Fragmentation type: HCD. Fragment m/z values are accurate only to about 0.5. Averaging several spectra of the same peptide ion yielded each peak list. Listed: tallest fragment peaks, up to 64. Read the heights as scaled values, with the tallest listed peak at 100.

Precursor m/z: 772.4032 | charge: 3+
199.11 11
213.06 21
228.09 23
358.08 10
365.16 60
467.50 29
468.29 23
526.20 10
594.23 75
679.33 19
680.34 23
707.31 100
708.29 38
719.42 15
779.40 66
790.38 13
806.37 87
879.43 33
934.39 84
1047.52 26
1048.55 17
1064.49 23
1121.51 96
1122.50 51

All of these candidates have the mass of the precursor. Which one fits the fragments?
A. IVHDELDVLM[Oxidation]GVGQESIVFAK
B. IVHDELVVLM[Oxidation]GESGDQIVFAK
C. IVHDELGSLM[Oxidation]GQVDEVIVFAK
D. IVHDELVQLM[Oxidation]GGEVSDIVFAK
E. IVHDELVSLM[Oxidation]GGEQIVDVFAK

It is D, IVHDELVQLM[Oxidation]GGEVSDIVFAK. How many b and y ions match? 4 for A, 6 for B, 4 for C, 12 for D and 6 for E.

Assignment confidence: confident
Annotated peaks: 365.16 y(3), 779.40 y(7), 1064.49 y(10), 1121.51 y(11), 213.06 b(2), 594.23 b(5), 707.31 b(6), 806.37 b(7), 934.39 b(8), 467.50 b(8)^2, 1047.52 b(9), 719.42 b(13)^2, 679.33 a(6), 708.29 b(6) iso1, 1048.55 b(9) iso1, 1122.50 y(11) iso1